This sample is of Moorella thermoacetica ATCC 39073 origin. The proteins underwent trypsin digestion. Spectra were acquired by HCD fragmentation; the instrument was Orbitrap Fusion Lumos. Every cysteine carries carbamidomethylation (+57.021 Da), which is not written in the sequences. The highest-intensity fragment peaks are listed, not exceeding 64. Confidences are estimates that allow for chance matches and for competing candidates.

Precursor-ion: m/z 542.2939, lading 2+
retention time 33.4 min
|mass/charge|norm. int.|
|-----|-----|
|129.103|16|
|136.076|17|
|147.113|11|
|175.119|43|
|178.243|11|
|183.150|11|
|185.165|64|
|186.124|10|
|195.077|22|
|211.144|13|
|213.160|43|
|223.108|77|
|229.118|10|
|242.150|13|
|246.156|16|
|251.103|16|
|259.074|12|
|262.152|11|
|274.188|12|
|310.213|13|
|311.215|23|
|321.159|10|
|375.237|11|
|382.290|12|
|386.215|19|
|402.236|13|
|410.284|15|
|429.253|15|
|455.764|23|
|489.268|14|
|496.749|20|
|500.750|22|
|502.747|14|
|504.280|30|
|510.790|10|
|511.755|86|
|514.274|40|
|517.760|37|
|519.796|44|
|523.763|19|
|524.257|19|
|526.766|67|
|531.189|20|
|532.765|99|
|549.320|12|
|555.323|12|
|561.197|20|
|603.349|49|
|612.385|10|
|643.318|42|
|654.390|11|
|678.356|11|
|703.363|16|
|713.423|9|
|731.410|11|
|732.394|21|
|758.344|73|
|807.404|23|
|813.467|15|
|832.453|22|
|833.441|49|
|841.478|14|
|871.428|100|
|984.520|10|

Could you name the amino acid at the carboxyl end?
Arginine (R)

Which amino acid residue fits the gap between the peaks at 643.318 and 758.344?
Observed 115.026, residue mass 115.027, matched to aspartate (D).

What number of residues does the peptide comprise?
11 residues long.

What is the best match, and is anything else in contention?
VLLDEGAGPGR
Posterior probability: 99%

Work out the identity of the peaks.
175.12 [y1], 185.17 [a2], 213.16 [b2], 386.22 [y4], 514.27 [y6], 643.32 [y7], 758.34 [y8], 871.43 [y9], 984.52 [y10]

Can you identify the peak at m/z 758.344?
m/z 758.344 = y8; the last 8 residues (DEGAGPGR), charge 1+.